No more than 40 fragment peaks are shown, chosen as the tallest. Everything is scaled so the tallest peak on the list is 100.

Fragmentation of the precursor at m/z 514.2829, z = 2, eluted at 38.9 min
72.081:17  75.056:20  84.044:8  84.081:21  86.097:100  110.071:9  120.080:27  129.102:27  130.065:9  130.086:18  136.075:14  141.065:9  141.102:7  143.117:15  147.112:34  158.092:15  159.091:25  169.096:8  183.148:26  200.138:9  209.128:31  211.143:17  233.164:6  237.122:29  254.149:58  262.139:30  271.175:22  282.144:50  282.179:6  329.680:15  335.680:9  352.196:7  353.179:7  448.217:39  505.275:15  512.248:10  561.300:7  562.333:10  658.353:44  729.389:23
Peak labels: y1 = 147.112, y2 = 262.139, y3 = 448.217, y4 = 561.300, y5 = 658.353, y5++ = 329.680, y6 = 729.389, y1-H2O = 129.102, y1-NH3 = 130.086, b2-NH3 = 282.144, b3-H2O = 352.196, b3-NH3 = 353.179, b5-H2O = 562.333, a1 = 158.092, a2 = 271.175, prec-H2O++ = 505.275, internal-AP-CO = 141.102, internal-AP = 169.096, internal-PI-CO = 183.148, internal-PI = 211.143, internal-LAP = 282.179, internal-PIWD = 512.248, immonium Q-NH3 = 84.044, immonium K-NH3 = 84.081, immonium L/I = 86.097, immonium W = 159.091
Best candidate: [+57.0215]-QLAPIWDK - outside chance

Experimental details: Runs compare knockout and wild-type samples across two acquisition batches. The later batch pairs liver and lung samples from individual knockout and wild-type animals; the earlier batch splits samples into H and L groups. The sample: material: liver. Enzyme: trypsin. Fragmented by HCD.